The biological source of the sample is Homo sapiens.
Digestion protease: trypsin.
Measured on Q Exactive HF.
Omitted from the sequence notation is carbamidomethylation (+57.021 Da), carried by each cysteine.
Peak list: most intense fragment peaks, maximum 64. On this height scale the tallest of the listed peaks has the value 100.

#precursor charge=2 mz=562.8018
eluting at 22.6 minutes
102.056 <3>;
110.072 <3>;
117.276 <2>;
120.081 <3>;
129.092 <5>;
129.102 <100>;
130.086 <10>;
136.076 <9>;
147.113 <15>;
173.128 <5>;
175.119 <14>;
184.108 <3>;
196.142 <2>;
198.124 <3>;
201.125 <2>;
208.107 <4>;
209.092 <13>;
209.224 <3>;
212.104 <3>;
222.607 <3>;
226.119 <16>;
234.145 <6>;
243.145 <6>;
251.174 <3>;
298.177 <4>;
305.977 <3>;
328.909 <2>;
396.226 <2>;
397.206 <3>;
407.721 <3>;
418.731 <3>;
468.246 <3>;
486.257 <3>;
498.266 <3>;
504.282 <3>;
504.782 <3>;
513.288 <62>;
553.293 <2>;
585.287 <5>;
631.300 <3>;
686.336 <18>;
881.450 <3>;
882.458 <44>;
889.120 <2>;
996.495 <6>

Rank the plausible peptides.
KNPVTSTYSK
Conf.: 0.99

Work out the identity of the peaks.
129.10,y1-H2O
130.09,y1-NH3
136.08,Imm-Y
147.11,y1
226.12,b2-NH3
234.15,y2
243.15,b2
298.18,internal-PVT
397.21,y3
486.26,internal-PVTST
585.29,y5
686.34,y6
882.46,y8
996.50,y9

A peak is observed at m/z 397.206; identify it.
You are looking at y3 at m/z 397.206, which corresponds to the last 3 residues (YSK), charge 1+.

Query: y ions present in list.
y1, y2, y3, y5, y6, y8 and y9.